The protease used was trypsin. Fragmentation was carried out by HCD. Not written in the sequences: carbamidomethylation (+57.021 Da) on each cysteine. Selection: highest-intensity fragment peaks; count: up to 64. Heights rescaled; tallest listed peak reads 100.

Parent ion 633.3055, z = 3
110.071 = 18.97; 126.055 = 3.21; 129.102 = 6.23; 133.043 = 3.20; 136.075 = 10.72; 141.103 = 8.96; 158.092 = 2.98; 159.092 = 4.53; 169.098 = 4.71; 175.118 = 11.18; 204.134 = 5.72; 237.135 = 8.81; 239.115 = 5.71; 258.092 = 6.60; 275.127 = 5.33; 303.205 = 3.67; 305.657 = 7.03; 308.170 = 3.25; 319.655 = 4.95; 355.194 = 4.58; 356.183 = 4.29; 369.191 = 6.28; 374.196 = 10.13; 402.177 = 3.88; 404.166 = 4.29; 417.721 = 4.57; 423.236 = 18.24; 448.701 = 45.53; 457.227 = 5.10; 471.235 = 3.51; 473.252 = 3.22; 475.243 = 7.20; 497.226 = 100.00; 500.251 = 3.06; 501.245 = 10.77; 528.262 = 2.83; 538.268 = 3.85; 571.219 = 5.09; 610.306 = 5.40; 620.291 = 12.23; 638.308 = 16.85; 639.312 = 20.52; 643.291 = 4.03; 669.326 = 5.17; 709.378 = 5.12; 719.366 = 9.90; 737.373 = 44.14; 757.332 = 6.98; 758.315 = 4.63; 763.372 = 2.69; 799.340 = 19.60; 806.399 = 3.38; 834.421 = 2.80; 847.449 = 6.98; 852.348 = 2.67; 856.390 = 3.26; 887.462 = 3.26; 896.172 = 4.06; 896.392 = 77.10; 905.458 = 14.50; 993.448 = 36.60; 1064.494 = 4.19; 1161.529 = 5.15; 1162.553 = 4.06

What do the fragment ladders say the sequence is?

Precursor: m/z 633.3055; charge: 3+; neutral mass: 1896.895 Da.

y ions in order from the C-terminus, measured from water plus a proton (19.018):
y1 175.118: +156.100 = R
y3 423.236: +248.118 = tentatively F + T, order unknown
y4 538.268: +115.032 = D
y5 639.312: +101.044 = T
y6 799.340: +160.028 = C(+57.02)
y7 896.392: +97.052 = P
y8 993.448: +97.056 = P
y9 1064.494: +71.046 = A
y10 1161.529: +97.035 = P
Mass difference, last y ion to MH+: 736.37 = a gap that this step does not resolve

b series | from N-terminus | start H+ (1.007):
b2 237.135: +236.128 = tentatively H + V, order unknown
b3 374.196: +137.061 = H
b4 475.243: +101.047 = T
b5 638.308: +163.065 = Y
b6 737.373: +99.065 = V
b7 834.421: +97.048 = P
b8 905.458: +71.037 = A

From these steps alone: <gap 236.128>HTYVPAPPCTD<gap 248.118>R.

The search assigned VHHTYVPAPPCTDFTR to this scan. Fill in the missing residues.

Gap 236.128 -> VH (236.127)
Gap 248.118 -> FT (248.116)
Its calculated mass is 1896.894 Da, and the precursor gives 1896.895.

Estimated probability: 99%
Fragment annotation:
mz,ion
110.071,imm H
133.043,imm C(cam)
136.075,imm Y
141.103,internal-PA-CO
158.092,y1-NH3+
169.098,internal-PA
175.118,y1+
237.135,b2+
239.115,internal-HT
258.092,internal-PC
275.127,internal-HH
319.655,b5++
356.183,b3-H2O+
369.191,b6++
374.196,b3+
402.177,internal-HTY
417.721,b7++
423.236,y3+
448.701,y7++
457.227,b4-H2O+
475.243,b4+
497.226,y8++
501.245,internal-HTYV
538.268,y4+
571.219,internal-PPCTD
610.306,a5+
620.291,b5-H2O+
638.308,b5+
639.312,y5+
709.378,a6+
719.366,b6-H2O+
737.373,b6+
799.340,y6+
834.421,b7+
887.462,b8-H2O+
896.392,y7+
905.458,b8+
993.448,y8+
1064.494,y9+
1161.529,y10+